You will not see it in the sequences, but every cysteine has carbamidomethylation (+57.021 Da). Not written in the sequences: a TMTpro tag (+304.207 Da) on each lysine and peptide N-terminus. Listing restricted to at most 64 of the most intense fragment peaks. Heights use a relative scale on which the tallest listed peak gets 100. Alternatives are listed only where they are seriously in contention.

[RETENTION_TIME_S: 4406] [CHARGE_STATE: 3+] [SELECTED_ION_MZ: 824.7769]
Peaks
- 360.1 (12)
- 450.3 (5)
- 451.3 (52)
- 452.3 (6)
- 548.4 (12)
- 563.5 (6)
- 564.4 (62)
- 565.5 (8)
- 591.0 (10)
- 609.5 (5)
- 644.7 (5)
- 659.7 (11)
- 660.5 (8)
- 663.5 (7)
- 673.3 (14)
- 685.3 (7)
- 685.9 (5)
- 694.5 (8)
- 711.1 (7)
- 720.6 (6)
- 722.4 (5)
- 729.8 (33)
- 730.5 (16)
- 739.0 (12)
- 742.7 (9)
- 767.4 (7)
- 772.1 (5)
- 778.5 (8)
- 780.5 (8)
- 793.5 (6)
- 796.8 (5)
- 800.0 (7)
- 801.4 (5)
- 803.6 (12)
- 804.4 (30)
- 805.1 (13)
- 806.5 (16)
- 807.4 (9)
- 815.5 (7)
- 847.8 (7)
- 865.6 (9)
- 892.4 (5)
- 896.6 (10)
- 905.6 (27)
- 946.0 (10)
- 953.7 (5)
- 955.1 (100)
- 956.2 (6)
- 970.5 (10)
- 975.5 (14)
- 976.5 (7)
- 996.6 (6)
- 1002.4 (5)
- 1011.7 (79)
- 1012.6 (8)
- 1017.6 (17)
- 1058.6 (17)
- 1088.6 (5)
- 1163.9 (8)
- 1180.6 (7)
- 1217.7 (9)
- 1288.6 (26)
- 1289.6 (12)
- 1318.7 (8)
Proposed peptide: ALGEDQVAETSAMSDVLK
Assignment confidence: 99%
Mods: only the fixed ones
Elemental formula: C93[13C]14H180N22[15N]4O37S
Precursor error: +0.6 ppm
Bonds covered: 10 of 17
Species: Homo sapiens
Neutral mass: 2471.309 Da
Peak identities: 451.3: y_1; 564.4: y_2; 663.5: y_3; 778.5: y_4; 865.6: y_5; 996.6: y_6; 1017.6: b_7; 1088.6: b_8; 1217.7: b_9; 609.5: b_9(2+); 1318.7: b_10; 659.7: b_10(2+); 739.0: b_12(2+); 804.4: b_13(2+); 905.6: b_15(2+); 955.1: b_16(2+); 1011.7: b_17(2+); 694.5: b_11-H2O(2+); 729.8: b_12-H2O(2+); 896.6: b_15-H2O(2+); 946.0: b_16-H2O(2+); 452.3: y_1 isotope; 565.5: y_2 isotope

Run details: The sample was prepared from Homo sapiens. Sample conditions: material: retina (macular punch inferior to fovea); mixed in multiplex: post-mortem interval 12 h and 18 h, 7 donors; fraction: high pH fraction 21% acetonitrile. The protease used was trypsin. Note that the data were acquired on Orbitrap Eclipse with CID fragmentation. Fragment m/z values are accurate only to about 0.5.